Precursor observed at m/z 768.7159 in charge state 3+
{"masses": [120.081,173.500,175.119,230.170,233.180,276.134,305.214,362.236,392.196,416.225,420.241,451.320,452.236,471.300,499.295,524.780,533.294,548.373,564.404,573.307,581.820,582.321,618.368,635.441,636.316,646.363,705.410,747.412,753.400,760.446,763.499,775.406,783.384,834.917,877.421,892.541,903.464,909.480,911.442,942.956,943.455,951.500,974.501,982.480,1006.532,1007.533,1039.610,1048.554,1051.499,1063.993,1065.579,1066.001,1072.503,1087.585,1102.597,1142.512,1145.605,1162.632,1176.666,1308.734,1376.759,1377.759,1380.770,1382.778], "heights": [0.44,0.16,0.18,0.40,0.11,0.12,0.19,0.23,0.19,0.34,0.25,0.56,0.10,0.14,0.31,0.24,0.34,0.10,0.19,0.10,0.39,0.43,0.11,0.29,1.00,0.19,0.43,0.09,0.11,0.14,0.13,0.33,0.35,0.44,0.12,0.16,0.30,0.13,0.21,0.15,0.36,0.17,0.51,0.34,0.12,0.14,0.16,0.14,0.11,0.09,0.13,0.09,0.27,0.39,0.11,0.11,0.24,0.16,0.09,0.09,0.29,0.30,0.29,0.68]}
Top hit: [TMTpro]-DTDFQAC[Carbamidomethyl]PPPTPTRPGSR
Certainty: 0.99
Modifications: a TMTpro tag on the N-terminus and carbamidomethylation on C7 | Monoisotopic mass: 2303.1289 Da | Cleavages seen: 9 of 17 | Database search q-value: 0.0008
Peak labels: 175.119 y1 | 416.225 y4 | 1065.579 y10 | 533.294 y10^2 | 1162.632 y11 | 581.820 y11^2 | 834.917 y15^2 | 942.956 y17^2 | 420.241 b1 | 636.316 b3 | 783.384 b4 | 911.442 b5 | 982.480 b6 | 1142.512 b7 | 753.400 y7-NH3 | 951.500 y9-NH3 | 1048.554 y10-NH3 | 524.780 y10-NH3^2 | 1145.605 y11-NH3 | 573.307 y11-NH3^2 | 120.081 immonium F | 305.214 whole tag | 582.321 y11^2 iso1

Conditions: The sample derives from Rattus norvegicus. Recorded for this sample: material: whole brain. The proteins were cleaved with trypsin. Peptides were fragmented with HCD and the spectra were recorded on Orbitrap Fusion.